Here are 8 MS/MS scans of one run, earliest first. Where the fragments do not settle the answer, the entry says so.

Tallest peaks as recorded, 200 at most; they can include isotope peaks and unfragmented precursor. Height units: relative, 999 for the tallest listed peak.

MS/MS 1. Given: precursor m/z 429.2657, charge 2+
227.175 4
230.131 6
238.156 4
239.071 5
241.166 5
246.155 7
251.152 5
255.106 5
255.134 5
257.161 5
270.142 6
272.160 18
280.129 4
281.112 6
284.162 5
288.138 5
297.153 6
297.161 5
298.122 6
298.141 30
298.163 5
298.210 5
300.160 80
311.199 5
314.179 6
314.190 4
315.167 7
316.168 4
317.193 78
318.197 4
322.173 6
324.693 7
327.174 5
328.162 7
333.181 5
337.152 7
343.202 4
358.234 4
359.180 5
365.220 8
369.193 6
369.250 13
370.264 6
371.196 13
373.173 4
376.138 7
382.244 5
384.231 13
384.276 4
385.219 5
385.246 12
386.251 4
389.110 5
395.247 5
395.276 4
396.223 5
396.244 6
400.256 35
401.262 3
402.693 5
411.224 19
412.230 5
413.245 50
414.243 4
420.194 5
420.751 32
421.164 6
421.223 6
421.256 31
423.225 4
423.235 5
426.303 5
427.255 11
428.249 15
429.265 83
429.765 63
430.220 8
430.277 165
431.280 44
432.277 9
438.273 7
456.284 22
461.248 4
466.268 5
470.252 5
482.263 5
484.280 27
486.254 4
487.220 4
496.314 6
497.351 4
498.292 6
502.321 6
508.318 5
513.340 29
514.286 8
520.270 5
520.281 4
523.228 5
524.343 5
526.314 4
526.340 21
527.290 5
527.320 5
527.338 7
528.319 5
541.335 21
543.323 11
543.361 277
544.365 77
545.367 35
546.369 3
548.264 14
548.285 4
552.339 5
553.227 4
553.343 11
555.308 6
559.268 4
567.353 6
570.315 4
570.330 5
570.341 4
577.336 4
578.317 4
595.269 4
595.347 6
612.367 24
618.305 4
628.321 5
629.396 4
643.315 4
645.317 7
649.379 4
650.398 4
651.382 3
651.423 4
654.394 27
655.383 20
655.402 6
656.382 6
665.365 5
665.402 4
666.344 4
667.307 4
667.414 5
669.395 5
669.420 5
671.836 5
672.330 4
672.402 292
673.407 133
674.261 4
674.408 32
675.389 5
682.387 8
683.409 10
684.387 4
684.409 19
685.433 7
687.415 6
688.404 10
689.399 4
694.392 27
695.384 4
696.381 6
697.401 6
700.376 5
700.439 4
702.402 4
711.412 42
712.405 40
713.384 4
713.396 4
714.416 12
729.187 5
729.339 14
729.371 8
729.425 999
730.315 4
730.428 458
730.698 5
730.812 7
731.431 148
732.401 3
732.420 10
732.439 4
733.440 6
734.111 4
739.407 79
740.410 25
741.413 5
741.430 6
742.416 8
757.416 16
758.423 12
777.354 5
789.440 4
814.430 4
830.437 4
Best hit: KGELLAAR
Match confidence: good, 95%
Modifications: none
Mass error: +4.4 ppm
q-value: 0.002
Peak assignments: 729.425 y7, 730.428 y7 iso1, 672.402 y6, 543.361 y5, 731.431 y7 iso2, 673.407 y6 iso1, 429.265 parent^2+, 317.193 y3, 544.365 y5 iso1, 429.765 parent^2+ iso1, 711.412 y7-18, 712.405 y7-17, 545.367 y5 iso2, 420.751 parent-17^2+, 674.408 y6 iso2, 421.256 parent-17^2+ iso1, 298.141 b3-17, 513.340 a5, 654.394 y6-18, 612.367 b6, 526.340 y5-17, 541.335 b5, 655.383 y6-17, 411.224 b4-17, 369.250 int. LLAA, 427.255 int. ELLA, 683.409 b7, 365.220 y7^2+, 315.167 b3, 246.155 y2, 527.338 y5-17 iso1, 655.402 y6-18 iso1, 297.153 b3-18, 656.382 y6-17 iso1, 595.347 b6-17, 298.210 int. LLA, 412.230 b4-17 iso1, 665.402 b7-18, 318.197 y3 iso1, 732.439 y7 iso3, 227.175 int. LL, 546.369 y5 iso3

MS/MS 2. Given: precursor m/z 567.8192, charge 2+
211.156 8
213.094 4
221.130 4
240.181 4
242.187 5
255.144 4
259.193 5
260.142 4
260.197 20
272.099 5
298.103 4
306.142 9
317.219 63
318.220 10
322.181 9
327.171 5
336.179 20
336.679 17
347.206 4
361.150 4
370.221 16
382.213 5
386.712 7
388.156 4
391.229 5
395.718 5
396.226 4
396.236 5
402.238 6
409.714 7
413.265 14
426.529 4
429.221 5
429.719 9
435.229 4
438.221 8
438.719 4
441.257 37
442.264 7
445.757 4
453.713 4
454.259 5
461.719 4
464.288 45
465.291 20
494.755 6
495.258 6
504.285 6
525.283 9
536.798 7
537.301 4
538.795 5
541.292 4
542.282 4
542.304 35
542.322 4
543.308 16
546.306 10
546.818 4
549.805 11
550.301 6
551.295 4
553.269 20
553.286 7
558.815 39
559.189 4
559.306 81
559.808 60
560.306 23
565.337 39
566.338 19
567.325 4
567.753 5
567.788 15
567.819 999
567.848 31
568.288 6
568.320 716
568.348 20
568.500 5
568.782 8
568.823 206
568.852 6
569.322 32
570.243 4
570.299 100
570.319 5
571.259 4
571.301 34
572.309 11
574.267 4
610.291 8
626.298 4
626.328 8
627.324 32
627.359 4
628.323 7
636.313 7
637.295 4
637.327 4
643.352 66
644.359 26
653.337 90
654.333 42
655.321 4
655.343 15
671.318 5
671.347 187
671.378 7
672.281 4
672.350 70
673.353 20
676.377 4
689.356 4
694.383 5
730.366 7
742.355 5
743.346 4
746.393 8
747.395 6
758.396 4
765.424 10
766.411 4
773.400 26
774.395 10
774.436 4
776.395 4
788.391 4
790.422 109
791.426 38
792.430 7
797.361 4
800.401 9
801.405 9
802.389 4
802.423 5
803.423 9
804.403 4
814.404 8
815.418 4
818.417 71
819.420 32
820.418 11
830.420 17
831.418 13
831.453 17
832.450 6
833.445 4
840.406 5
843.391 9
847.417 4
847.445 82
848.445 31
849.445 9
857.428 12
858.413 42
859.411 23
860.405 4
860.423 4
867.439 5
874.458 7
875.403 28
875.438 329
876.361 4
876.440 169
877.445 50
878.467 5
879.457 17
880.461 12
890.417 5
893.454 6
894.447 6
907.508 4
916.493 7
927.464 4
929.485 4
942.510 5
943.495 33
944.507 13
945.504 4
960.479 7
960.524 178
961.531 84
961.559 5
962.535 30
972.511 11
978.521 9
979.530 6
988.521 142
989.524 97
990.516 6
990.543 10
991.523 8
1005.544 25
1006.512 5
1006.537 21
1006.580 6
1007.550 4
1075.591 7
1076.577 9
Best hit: RVNAETFGLK
Match confidence: firm, 99%
Modifications: none
Mass error: +4.0 ppm
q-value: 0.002
Peak assignments: 567.819 parent^2+, 568.320 parent^2+ iso1, 875.438 b8, 671.347 b6, 960.524 y9-18, 876.440 b8 iso1, 988.521 b9, 790.422 a7, 570.299 b5, 989.524 b9 iso1, 653.337 b6-18, 961.531 y9-18 iso1, 847.445 a8, 559.306 parent-17^2+, 818.417 b7, 672.350 b6 iso1, 643.352 a6, 317.219 y3, 559.808 parent-17^2+ iso1, 877.445 b8 iso2, 464.288 y4, 858.413 b8-17, 558.815 parent-18^2+, 565.337 y5, 791.426 a7 iso1, 441.257 b4, 542.304 a5, 571.301 b5 iso1, 819.420 b7 iso1, 848.445 a8 iso1, 962.535 y9-18 iso2, 644.359 a6 iso1, 560.306 parent-17^2+ iso2, 859.411 b8-17 iso1, 465.291 y4 iso1, 553.269 b5-17, 260.197 y2, 336.179 b6^2+, 673.353 b6 iso2, 566.338 y5 iso1, 336.679 b6^2+ iso1, 879.457 y8, 370.221 b3, 543.308 a5 iso1, 413.265 a4, 857.428 b8-18, 880.461 y8 iso1, 572.309 b5 iso2, 820.418 b7 iso2, 318.220 y3 iso1, 765.424 y7, 978.521 y9, 801.405 b7-18 iso1, 849.445 a8 iso2, 800.401 b7-18, 438.221 b8^2+, 442.264 b4 iso1, 792.430 a7 iso2, 409.714 b7^2+, 979.530 y9 iso1, 429.221 b8-18^2+, 327.171 b6-18^2+, 694.383 y6, 242.187 y2-18, 438.719 b8^2+ iso1

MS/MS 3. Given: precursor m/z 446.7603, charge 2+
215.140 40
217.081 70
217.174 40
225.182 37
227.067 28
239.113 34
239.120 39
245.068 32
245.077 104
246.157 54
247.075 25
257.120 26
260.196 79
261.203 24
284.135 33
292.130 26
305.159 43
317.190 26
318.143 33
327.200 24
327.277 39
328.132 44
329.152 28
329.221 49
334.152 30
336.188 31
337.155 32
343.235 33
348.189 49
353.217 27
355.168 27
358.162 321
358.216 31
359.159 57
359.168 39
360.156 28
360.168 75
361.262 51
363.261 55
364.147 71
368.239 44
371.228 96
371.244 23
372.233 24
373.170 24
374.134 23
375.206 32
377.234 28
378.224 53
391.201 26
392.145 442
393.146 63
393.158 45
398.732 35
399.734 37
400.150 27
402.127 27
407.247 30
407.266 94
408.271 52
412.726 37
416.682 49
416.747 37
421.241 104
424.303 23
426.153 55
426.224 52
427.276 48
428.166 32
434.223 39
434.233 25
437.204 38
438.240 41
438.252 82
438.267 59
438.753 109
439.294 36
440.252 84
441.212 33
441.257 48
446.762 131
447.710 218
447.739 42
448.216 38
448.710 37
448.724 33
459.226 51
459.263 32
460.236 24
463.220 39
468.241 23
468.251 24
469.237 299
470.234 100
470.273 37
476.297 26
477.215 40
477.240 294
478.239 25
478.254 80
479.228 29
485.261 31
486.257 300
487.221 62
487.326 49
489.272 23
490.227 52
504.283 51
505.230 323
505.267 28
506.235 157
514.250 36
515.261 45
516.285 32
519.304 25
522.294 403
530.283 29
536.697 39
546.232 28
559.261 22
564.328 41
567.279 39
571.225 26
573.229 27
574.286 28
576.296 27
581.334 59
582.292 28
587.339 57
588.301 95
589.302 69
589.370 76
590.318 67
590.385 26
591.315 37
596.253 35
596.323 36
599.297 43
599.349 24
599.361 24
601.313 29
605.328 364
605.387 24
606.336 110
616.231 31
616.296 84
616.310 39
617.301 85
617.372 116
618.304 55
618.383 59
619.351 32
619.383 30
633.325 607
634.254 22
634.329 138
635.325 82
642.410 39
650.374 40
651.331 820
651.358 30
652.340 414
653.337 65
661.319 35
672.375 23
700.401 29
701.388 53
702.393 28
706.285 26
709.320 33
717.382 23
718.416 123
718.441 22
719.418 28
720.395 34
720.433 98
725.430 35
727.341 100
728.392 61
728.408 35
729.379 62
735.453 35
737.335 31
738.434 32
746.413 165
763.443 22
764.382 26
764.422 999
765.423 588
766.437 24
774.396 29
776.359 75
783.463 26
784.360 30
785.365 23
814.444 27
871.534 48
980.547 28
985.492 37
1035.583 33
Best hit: KLEDFIK
Match confidence: good, 90%
Modifications: none
Mass error: -0.6 ppm
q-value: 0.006
Peak assignments: 764.422 y6, 651.331 y5, 633.325 b5, 765.423 y6 iso1, 392.145 int. EDF, 652.340 y5 iso1, 522.294 y4, 605.328 a5, 505.230 int. LEDF, 358.162 int. LED, 486.257 b4, 469.237 b4-17, 746.413 b6, 506.235 int. LEDF iso1, 634.329 b5 iso1, 446.762 parent^2+, 718.416 a6, 606.336 a5 iso1, 245.077 int. ED, 371.228 b3, 407.266 y3, 616.296 b5-17, 438.252 parent-17^2+, 260.196 y2, 217.081 int. ED-28, 393.146 int. EDF iso1, 729.379 b6-17, 728.392 b6-18, 408.271 y3 iso1, 504.283 y4-18, 359.168 int. LED iso1, 343.235 a3, 227.067 int. ED-18, 719.418 a6 iso1, 505.267 y4-17, 353.217 b3-18, 372.233 b3 iso1, 374.134 int. EDF-18, 468.241 b4-18

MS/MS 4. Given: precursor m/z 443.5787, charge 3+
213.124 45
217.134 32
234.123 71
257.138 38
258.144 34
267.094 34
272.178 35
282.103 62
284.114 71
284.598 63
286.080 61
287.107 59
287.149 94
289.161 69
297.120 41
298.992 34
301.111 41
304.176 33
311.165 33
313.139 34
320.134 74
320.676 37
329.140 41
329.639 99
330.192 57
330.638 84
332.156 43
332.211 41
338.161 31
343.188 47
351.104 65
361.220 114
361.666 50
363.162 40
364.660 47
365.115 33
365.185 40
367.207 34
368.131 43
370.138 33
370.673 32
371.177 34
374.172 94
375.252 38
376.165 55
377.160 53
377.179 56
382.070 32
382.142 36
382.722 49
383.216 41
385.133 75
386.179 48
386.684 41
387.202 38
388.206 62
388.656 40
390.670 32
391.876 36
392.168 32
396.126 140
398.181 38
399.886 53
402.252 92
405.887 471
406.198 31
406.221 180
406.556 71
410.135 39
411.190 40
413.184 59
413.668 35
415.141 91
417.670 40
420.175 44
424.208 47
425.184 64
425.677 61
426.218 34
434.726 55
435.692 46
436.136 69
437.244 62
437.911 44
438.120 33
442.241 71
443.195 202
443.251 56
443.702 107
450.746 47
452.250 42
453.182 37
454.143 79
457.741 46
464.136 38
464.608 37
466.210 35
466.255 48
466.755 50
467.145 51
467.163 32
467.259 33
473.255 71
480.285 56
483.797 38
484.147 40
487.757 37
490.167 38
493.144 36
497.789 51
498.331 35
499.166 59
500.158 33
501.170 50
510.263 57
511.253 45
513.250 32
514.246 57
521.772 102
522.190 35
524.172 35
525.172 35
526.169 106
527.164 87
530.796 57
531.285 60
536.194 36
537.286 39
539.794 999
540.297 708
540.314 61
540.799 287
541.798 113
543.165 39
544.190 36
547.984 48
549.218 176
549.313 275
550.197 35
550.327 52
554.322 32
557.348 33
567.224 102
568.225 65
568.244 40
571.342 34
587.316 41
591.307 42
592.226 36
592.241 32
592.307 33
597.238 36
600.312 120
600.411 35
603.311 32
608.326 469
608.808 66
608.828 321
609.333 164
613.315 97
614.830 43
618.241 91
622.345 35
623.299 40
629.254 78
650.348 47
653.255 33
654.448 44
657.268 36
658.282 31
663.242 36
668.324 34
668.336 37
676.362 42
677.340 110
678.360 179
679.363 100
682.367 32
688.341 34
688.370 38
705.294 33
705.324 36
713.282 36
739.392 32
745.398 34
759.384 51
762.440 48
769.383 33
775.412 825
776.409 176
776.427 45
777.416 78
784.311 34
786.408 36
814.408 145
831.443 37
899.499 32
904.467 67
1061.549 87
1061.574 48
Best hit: LHFRPEFLNR
Match confidence: firm, 99%
Modifications: none
Mass error: -0.5 ppm
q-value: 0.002
Peak assignments: 539.794 y8^2+, 775.412 y6, 540.297 y8^2+ iso1, 405.887 y9^3+, 608.326 y9^2+, 608.828 y9^2+ iso1, 540.799 y8^2+ iso2, 549.313 y4, 406.221 y9^3+ iso1, 678.360 y5, 776.409 y6 iso1, 609.333 y9^2+ iso2, 679.363 y5 iso1, 374.172 int. PEF, 402.252 y3, 1061.549 y8-17, 777.416 y6 iso2, 406.556 y9^3+ iso2, 289.161 y2, 388.206 y6^2+, 531.285 y8-17^2+, 530.796 y8-18^2+, 466.755 y7^2+ iso1, 466.255 y7^2+, 457.741 y7-17^2+, 437.911 parent-17^3+, 537.286 b4-17, 467.259 y7^2+ iso2, 554.322 b4

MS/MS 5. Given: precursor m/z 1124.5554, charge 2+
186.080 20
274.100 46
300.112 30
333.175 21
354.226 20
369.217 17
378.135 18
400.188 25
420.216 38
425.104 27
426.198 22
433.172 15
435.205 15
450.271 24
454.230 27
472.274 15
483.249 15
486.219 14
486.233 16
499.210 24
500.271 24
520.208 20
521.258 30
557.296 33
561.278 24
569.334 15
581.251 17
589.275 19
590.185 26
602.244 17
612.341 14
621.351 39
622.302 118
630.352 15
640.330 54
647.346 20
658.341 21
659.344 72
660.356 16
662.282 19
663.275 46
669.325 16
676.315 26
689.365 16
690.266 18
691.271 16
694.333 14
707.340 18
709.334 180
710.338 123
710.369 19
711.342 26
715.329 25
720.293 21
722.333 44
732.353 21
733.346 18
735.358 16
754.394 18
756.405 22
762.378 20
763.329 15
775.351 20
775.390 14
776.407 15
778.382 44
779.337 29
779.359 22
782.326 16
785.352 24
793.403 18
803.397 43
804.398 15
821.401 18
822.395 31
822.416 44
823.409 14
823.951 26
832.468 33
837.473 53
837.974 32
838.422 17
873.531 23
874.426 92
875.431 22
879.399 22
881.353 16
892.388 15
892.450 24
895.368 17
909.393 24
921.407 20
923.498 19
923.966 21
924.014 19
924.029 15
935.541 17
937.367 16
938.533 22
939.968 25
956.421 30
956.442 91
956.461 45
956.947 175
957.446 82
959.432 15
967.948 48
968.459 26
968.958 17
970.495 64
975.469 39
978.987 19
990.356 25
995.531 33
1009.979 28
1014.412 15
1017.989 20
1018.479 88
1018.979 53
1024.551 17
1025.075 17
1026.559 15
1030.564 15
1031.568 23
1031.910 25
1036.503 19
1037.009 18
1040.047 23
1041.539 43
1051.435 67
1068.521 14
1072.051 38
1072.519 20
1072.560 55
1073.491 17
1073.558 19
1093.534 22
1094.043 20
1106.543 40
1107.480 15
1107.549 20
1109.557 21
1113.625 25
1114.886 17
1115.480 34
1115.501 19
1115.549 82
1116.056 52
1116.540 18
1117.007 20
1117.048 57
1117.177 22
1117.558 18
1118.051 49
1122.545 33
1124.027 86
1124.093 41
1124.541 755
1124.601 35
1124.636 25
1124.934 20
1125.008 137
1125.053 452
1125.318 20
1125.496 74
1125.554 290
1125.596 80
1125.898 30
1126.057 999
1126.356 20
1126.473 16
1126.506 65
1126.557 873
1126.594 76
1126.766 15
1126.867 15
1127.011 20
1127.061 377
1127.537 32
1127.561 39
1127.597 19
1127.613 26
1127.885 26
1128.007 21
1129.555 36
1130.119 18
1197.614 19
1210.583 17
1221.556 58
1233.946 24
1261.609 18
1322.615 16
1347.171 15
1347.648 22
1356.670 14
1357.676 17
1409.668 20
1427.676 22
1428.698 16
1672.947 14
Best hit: not identified

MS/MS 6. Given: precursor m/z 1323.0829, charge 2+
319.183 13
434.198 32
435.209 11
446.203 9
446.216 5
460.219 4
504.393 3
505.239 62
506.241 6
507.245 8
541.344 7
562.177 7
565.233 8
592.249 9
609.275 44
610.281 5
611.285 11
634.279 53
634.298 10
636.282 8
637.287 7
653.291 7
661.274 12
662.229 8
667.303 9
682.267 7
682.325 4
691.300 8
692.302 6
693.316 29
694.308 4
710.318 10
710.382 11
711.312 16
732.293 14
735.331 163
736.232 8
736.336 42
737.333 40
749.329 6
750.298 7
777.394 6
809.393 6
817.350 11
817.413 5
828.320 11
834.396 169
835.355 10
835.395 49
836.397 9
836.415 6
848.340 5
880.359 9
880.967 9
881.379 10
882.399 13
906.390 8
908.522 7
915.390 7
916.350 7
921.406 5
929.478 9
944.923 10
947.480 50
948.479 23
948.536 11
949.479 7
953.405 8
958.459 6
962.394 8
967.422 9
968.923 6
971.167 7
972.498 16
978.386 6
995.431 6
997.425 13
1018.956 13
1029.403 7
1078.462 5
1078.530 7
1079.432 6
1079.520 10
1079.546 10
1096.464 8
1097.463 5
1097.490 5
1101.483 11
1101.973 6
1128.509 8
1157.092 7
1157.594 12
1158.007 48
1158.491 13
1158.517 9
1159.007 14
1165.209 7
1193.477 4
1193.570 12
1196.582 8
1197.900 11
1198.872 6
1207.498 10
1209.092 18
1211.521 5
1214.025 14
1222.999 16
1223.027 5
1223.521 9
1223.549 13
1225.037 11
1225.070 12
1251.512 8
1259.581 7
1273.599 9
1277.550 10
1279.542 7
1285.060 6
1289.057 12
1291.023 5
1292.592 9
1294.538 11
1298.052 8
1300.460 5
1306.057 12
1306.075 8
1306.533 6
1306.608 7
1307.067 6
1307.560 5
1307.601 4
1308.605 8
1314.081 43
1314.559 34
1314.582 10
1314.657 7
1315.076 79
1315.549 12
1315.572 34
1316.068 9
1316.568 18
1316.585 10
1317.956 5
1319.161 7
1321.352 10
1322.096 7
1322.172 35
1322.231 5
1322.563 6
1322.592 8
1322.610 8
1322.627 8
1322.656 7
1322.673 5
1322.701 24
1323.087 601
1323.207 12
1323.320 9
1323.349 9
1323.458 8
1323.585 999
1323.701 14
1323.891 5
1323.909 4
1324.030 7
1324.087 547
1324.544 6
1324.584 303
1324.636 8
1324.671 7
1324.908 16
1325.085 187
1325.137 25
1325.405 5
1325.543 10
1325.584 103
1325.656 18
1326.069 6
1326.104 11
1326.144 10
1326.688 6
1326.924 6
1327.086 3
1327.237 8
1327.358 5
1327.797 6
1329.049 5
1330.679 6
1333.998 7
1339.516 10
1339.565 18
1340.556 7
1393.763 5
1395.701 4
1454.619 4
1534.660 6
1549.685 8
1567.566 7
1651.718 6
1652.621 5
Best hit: no peptide assigned

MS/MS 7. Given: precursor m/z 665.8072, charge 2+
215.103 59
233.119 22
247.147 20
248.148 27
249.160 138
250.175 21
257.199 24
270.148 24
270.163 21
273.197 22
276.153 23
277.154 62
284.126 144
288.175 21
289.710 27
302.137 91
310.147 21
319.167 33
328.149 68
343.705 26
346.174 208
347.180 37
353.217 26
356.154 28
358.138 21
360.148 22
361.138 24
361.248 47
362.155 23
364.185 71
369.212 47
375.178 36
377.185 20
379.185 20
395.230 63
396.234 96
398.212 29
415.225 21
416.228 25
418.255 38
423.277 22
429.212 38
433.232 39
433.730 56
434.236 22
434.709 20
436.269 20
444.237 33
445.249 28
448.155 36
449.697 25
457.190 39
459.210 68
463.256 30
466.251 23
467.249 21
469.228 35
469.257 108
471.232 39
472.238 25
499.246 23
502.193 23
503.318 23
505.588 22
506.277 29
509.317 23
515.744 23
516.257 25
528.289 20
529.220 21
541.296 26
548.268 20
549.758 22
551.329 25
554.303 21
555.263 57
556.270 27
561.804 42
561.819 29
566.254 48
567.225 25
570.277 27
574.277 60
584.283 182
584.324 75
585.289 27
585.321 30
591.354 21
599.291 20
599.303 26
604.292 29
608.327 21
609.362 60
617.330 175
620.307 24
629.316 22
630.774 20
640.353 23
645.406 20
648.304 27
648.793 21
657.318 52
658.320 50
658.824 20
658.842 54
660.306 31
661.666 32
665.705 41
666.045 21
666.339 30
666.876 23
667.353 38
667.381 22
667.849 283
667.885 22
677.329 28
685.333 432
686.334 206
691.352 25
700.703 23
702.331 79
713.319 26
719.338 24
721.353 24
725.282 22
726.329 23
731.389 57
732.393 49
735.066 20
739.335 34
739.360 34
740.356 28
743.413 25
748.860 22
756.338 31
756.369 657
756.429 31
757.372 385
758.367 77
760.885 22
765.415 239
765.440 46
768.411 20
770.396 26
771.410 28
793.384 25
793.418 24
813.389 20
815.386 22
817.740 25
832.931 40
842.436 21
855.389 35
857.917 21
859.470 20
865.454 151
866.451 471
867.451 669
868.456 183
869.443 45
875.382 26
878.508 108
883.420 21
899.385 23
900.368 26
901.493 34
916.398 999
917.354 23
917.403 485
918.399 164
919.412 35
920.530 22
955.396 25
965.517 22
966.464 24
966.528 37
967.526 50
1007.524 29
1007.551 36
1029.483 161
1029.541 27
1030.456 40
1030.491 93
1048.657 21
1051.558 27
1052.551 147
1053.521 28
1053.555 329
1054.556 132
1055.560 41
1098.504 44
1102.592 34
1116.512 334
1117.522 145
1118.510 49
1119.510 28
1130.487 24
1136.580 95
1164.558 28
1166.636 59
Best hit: unidentified

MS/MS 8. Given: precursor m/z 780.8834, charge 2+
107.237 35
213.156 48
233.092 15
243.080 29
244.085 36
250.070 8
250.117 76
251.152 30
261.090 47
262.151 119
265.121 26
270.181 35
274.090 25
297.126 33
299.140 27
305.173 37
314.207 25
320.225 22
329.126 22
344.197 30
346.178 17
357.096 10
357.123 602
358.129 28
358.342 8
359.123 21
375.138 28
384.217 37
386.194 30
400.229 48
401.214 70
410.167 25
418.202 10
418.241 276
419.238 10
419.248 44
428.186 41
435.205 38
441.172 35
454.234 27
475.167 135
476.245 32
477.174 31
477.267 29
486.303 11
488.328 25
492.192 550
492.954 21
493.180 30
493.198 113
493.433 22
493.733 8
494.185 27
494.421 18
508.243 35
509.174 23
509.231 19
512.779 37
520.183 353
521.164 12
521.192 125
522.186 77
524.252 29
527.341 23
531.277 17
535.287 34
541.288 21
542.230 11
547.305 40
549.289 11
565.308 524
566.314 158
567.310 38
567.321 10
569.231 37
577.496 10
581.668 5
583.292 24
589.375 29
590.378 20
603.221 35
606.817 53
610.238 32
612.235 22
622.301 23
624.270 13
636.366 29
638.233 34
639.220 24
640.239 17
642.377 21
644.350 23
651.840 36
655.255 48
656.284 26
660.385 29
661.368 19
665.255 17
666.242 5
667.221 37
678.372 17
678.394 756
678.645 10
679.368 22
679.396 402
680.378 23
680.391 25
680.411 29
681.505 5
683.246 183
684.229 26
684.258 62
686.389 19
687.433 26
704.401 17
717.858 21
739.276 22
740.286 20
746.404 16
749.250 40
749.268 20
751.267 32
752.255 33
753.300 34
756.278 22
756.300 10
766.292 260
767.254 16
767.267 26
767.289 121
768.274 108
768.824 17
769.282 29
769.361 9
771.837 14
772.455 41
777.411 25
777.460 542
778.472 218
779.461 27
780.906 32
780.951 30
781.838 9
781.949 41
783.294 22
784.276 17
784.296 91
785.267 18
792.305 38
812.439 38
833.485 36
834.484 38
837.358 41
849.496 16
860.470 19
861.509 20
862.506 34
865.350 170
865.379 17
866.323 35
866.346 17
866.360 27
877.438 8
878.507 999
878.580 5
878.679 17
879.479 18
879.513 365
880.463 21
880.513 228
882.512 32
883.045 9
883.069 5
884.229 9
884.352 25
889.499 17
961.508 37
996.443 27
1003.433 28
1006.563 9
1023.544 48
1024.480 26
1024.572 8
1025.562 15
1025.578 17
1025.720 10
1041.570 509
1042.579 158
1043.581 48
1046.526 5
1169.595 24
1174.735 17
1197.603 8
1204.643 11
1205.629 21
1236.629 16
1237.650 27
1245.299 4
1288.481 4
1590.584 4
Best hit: no reliable match

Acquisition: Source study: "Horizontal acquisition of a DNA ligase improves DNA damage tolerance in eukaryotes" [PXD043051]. organism=Adineta vaga. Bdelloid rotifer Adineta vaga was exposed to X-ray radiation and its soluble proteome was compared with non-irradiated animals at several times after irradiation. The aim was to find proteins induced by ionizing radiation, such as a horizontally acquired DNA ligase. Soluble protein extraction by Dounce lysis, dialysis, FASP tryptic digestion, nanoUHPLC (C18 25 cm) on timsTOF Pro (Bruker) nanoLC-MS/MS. Recorded for this sample: material: whole animal soluble protein extract. The protein sample was treated with trypsin for digestion. The mass spectrometer was timsTOF Pro.